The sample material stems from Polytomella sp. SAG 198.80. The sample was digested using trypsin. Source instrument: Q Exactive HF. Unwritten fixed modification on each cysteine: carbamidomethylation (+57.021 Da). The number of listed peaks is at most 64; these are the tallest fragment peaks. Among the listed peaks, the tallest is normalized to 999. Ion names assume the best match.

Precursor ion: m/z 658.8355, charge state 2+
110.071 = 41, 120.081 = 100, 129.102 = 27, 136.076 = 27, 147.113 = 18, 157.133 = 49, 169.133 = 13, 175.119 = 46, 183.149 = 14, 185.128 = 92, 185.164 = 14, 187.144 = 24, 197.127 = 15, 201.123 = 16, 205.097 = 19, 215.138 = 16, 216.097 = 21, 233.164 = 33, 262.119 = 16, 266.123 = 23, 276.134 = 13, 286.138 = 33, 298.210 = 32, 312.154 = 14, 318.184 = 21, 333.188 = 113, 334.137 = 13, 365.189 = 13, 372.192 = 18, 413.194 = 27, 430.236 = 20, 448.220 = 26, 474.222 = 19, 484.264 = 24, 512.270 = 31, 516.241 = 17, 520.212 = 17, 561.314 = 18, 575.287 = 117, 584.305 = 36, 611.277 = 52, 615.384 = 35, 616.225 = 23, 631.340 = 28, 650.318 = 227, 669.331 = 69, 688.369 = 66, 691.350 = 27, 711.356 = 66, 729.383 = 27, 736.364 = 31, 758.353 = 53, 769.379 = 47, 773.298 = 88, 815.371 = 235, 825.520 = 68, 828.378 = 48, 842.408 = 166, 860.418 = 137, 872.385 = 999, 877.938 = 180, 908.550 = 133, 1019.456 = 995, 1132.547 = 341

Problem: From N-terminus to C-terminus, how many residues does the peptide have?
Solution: Peptide length = 12 residues.

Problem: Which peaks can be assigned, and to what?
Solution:
mz,ion
175.119,y1
333.188,y3
448.220,y4
611.277,y5
758.353,y6
815.371,y7
872.385,y8
1019.456,y9
1132.547,y10
185.128,b2
298.210,b3
688.369,b7-H2O
157.133,a2
650.318,precursor-NH3^2+
205.097,internal FG
262.119,internal FGG
318.184,internal LFG
120.081,imm F
136.076,imm Y

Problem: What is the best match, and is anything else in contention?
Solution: ALLFGGFYDTGR
Chance of being right: 0.99
Other contenders: none

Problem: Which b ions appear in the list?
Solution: b2 and b3.

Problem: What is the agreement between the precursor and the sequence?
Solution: We calculate m/z 658.8353, so the error is +0.3 ppm.

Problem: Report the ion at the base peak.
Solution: The peak at m/z 872.385 is assigned to y8, which represents the last 8 residues (GGFYDTGR), charge 1+.